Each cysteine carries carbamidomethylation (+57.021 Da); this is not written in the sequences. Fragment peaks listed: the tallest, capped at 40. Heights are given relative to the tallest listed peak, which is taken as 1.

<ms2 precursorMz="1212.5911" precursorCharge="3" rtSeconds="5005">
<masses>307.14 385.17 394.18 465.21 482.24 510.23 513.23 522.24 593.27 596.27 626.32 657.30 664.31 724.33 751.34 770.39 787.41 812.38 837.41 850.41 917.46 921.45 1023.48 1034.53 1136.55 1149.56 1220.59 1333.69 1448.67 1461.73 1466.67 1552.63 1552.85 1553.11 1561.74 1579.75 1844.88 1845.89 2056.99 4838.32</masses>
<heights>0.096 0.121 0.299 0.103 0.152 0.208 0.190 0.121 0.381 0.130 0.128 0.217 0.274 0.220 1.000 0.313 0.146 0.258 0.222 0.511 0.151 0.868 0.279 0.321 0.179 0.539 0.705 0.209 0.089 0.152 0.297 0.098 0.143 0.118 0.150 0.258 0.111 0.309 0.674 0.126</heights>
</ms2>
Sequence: QGANGVFIFSDCAVIPNPSAEQLADIAVSAAQSCK, very high
Calculated monoisotopic mass: 3634.7396 Da | Mass error: +3.3 ppm | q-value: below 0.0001 | Protein match: Phosphate acetyltransferase (pta, A0A0B7GS72) | Measured neutral mass: 3634.751 Da
Fragment ions: 751.34 y7, 921.45 y9, 1220.59 y12, 2056.99 y20, 1149.56 y11, 850.41 y8, 593.27 y5, 1034.53 y10, 770.39 b8-NH3, 1845.89 y18, 394.18 y3, 1466.67 b14, 664.31 y6, 1579.75 b15, 657.30 b7-NH3, 1333.69 y13, 510.23 b6-NH3, 513.23 int(PSAEQ), 1136.55 b11, 1461.73 y14, 917.46 b9-NH3, 1561.74 b15-H2O, 787.41 b8, 596.27 int(PNPSAE), 626.32 int(PSAEQL), 385.17 int(PSAE), 522.24 y4, 307.14 y2, 1448.67 b14-H2O

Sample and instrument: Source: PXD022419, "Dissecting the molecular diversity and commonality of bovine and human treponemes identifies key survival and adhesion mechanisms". Sample details: organism: Treponema phagedenis; material: cell pellet. Digestion was done with trypsin. Data were collected on Q Exactive.